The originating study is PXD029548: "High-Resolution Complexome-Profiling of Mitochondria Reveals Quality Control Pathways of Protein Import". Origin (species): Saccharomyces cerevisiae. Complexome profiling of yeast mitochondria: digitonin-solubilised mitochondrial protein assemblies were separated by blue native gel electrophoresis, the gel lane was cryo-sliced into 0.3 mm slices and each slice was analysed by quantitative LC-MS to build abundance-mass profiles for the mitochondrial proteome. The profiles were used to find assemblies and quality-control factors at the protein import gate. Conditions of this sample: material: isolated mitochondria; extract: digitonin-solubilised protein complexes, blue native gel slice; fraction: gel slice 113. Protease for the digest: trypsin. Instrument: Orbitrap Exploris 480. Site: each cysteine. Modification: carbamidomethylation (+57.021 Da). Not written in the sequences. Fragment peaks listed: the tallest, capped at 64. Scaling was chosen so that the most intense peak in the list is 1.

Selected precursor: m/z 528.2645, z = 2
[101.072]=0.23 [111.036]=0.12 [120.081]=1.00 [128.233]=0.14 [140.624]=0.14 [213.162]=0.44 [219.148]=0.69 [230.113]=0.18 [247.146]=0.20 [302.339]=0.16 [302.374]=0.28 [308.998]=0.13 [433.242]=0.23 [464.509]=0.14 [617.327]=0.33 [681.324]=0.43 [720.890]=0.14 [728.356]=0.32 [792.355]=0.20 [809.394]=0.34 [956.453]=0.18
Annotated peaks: 433.242 is y5+, 681.324 is y7+, 809.394 is y8+, 956.453 is y9+, 247.146 is b2+, 617.327 is y7-CH4SO+, 792.355 is y8-NH3+, 219.148 is a2+, 230.113 is int. QT, 101.072 is imm. Q, 120.081 is imm. F
Candidates, best first:
- VFQTM(+15.99)ASGAK, probable, 90%
Calculated monoisotopic mass: 1054.5117 Da | Explained intensity: 67% | Backbone bonds with an ion: 4 of 9 | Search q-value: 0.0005 | From protein: Putative N-terminal acetyltransferase 2 (NAT2, P37293) | Species: Saccharomyces cerevisiae | Neutral mass: 1054.514 Da | Order not fixed by the main ion series: T4-M5, A6-K10